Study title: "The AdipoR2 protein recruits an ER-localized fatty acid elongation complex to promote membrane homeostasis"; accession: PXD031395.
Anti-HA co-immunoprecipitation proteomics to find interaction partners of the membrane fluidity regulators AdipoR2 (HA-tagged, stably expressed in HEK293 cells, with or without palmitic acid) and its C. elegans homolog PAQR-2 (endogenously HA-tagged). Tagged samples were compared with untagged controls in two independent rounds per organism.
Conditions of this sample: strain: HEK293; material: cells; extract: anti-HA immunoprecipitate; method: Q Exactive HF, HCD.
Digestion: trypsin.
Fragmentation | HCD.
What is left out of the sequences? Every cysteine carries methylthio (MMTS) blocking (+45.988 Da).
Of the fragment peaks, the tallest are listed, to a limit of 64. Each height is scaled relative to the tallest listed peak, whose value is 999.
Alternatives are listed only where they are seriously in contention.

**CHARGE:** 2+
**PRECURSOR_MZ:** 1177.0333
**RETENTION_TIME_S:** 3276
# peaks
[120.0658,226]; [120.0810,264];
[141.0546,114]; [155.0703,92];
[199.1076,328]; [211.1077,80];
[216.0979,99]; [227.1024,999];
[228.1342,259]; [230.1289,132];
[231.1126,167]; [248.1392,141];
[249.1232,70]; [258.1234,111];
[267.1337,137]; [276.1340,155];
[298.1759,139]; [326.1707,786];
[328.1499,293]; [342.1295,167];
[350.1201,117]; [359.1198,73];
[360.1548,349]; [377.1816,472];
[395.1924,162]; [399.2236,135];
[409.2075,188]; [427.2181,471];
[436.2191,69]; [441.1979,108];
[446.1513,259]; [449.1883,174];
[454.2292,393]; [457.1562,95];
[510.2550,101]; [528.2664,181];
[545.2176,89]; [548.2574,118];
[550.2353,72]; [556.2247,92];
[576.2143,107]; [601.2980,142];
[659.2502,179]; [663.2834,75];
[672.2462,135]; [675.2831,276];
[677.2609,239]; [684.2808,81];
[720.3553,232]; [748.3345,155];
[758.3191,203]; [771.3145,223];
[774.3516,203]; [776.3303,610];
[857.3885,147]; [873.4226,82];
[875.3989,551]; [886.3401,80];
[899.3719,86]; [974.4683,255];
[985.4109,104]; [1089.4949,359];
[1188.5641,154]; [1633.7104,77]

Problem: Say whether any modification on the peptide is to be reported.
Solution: No, there is none to report.

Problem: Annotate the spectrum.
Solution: 120.0658 = y1 +T, 267.1337 = y2 +F, 395.1924 = y3 +Q, 720.3553 = y6 +PEV, 199.1076 = b2 +TP, 328.1499 = b3 +E, 427.2181 = b4 +V, 528.2664 = b5 +T, 677.2609 = b6 +C, 776.3303 = b7 +V, 875.3989 = b8 +V, 974.4683 = b9 +V, 1089.4949 = b10 +D, 1188.5641 = b11 +V, 1633.7104 = b15, 249.1232 = y2-H2O, 377.1816 = y3-H2O, 409.2075 = b4-H2O, 510.2550 = b5-H2O, 659.2502 = b6-H2O, 758.3191 = b7-H2O, 857.3885 = b8-H2O, 399.2236 = a4, 748.3345 = a7, 216.0979 = internal-SQ, 227.1024 = internal-PE, 228.1342 = internal-VQ, 248.1392 = internal-QF-CO, 276.1340 = internal-QF, 326.1707 = internal-PEV, 342.1295 = internal-DPE, 350.1201 = internal-VTC, 359.1198 = internal-QDD, 441.1979 = internal-DPEV, 446.1513 = internal-SQDD, 449.1883 = internal-VTCV, 454.2292 = internal-PEVQ, 457.1562 = internal-DDPE, 576.2143 = internal-PEVTC, 601.2980 = internal-PEVQF, 675.2831 = internal-PEVTCV, 120.0810 = immonium F

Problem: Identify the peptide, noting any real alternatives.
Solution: TPEVTCVVVDVSQDDPEVQFT
Estimated confidence: firm